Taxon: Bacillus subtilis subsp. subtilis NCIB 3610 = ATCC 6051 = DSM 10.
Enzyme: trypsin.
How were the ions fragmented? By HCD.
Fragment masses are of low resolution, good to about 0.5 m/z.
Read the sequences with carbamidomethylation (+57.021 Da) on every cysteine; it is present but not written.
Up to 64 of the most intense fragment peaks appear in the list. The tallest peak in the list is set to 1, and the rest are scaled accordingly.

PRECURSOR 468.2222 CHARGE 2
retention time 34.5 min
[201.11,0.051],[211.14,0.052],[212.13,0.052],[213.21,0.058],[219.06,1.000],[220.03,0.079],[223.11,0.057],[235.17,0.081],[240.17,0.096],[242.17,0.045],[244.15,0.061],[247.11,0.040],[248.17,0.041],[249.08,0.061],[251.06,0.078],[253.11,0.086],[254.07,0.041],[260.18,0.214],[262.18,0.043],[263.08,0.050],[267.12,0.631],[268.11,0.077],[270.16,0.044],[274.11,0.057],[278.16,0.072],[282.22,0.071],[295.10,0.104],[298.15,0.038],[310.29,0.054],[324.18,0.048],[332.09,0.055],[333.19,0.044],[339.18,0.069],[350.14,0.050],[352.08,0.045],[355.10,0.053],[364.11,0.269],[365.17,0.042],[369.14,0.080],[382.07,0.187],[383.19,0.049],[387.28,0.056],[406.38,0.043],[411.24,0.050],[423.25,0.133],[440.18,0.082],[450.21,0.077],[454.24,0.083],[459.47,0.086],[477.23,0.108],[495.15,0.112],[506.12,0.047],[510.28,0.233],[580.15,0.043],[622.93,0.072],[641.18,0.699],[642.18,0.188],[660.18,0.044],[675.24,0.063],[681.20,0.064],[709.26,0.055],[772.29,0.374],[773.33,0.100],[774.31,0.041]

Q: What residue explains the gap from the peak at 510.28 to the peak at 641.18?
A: gap=130.90; residue=methionine (M); residue mass=131.04

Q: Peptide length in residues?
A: Number of residues: 7.

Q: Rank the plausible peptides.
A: YMMSYLK
How sure: 99%

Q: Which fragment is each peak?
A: y2 at 260.18, y3 at 423.25, y4 at 510.28, y5 at 641.18, y6 at 772.29, b2 at 295.10, y2-H2O at 242.17, b4-H2O at 495.15, a2 at 267.12, prec-H2O^2+ at 459.47, y5 iso1 at 642.18, y6 iso1 at 773.33

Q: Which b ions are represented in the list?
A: b2.

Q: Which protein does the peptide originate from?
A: UPF0154 protein YneF (yneF, P45708), residues 28 to 34.

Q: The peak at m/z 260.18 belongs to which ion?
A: The identity of the m/z 260.18 peak is y2: the last 2 residues (LK), charge 1+.

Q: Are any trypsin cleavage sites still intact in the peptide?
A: There are none.